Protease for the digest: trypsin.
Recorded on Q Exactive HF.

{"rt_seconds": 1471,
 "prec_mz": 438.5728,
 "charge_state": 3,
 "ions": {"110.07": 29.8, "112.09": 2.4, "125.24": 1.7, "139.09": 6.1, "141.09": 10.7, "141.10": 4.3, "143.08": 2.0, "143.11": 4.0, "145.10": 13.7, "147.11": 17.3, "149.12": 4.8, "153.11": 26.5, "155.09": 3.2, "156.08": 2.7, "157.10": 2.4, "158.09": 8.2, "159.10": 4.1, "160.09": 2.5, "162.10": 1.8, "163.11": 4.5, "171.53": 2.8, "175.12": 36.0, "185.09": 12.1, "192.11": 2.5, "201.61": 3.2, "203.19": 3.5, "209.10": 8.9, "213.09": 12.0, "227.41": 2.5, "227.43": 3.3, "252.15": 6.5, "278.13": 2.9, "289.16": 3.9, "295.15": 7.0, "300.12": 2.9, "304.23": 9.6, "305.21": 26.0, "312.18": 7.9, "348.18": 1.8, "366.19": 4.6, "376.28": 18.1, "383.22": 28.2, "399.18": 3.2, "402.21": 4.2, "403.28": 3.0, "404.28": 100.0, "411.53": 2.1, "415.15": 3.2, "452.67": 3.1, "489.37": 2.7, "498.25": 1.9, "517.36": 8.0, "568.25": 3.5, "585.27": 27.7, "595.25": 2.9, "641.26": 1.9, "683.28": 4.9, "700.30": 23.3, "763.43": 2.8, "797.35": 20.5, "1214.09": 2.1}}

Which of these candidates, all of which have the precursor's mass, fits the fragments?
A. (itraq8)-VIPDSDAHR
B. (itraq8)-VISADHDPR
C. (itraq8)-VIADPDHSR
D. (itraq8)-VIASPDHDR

A

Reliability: 0.99
Explained peaks: {"y1": 175.12, "y2": 312.18, "y3": 383.22, "y3²⁺": 192.11, "y5": 585.27, "y6": 700.30, "y7": 797.35, "y7²⁺": 399.18, "b1": 404.28, "y1-NH3": 158.09, "y2-NH3": 295.15, "y3-NH3": 366.19, "y5-NH3": 568.25, "y6-NH3": 683.28, "a1": 376.28, "a2": 489.37, "PD-CO internal": 185.09, "AH internal": 209.10, "PD internal": 213.09, "PDS internal": 300.12, "PDSD internal": 415.15, "imm(H)": 110.07, "imm(R-NH3)": 112.09}